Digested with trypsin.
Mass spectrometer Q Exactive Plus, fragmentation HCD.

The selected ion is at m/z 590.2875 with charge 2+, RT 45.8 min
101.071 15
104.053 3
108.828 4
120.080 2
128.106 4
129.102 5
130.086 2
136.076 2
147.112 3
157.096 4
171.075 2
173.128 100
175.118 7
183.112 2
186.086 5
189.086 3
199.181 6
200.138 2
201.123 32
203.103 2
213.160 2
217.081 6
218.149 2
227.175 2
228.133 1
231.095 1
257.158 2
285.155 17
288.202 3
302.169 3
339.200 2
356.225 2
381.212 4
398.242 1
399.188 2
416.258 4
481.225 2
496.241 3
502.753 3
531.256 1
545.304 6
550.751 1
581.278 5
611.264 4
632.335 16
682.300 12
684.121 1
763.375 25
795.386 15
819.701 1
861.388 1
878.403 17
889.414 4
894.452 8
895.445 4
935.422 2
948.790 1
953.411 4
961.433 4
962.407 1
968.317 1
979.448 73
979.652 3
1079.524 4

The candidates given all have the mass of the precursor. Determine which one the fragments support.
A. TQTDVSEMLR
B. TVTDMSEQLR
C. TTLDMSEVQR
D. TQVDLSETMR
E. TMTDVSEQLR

The answer is B. Totals of matched b and y ions: 2 for A, 10 for B, 2 for C, 1 for D and 5 for E.

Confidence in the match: 0.99
Fragment ions: a2 173.128; y8 979.448; b2 201.123; y6 763.375; y7 878.403; y5 632.335; imm Q 101.071; y1 175.118; internal-TD 217.081; y4 545.304; p-H2O++ 581.278; y3 416.258; y8-H2O 961.433; imm M 104.053; b3 302.169; internal-TD-CO 189.086; y2 288.202; b2-H2O 183.112; b4-H2O 399.188; y8-H2O++ 481.225
Likely also present: VGQVLADDYAK (2+), giving y1 147.112; b2 157.096; y2 218.149; b3 285.155; y3 381.212; y4 496.241; y5 611.264; y6 682.300; y7 795.386; y8 894.452